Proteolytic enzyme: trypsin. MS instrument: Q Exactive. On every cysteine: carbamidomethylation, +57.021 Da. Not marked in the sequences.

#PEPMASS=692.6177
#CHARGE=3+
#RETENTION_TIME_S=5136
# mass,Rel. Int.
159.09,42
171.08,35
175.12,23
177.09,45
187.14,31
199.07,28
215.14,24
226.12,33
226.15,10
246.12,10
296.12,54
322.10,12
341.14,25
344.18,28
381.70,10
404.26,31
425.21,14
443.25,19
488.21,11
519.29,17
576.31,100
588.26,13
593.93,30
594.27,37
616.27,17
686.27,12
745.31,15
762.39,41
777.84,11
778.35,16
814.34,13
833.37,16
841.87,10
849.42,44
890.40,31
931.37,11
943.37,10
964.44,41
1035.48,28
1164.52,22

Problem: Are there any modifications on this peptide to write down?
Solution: Yes. Modification list: phosphorylation on S1.

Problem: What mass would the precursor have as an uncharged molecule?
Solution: First m/z − 1.00728, then × 3: 2074.831 Da.

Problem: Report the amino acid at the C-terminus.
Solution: R, that is, arginine.

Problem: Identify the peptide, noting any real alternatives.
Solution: S[Phospho]EPQDFQEADSWGDTKR
Confidence: secure, 99%

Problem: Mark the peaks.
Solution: y5 = 576.31, b3-H3PO4 = 296.12, y7 = 849.42, imm. W = 159.09, y6 = 762.39, y8 = 964.44, y15(3+) isotope = 594.27, PQ internal = 226.12, y15(2+) = 890.40, y3 = 404.26, y15(3+) = 593.93, y9 = 1035.48, b2-H3PO4 = 199.07, PQD internal = 341.14, y1 = 175.12, y10 = 1164.52, PQDFQ internal = 616.27, y4 = 519.29, y14-NH3(2+) = 833.37, y13(2+) isotope = 778.35, y7(2+) = 425.21, b7-H3PO4 = 814.34, b6-H3PO4 = 686.27, y13(2+) = 777.84, PQDF internal = 488.21, b8-H3PO4 = 943.37, y14(2+) = 841.87, y6(2+) = 381.70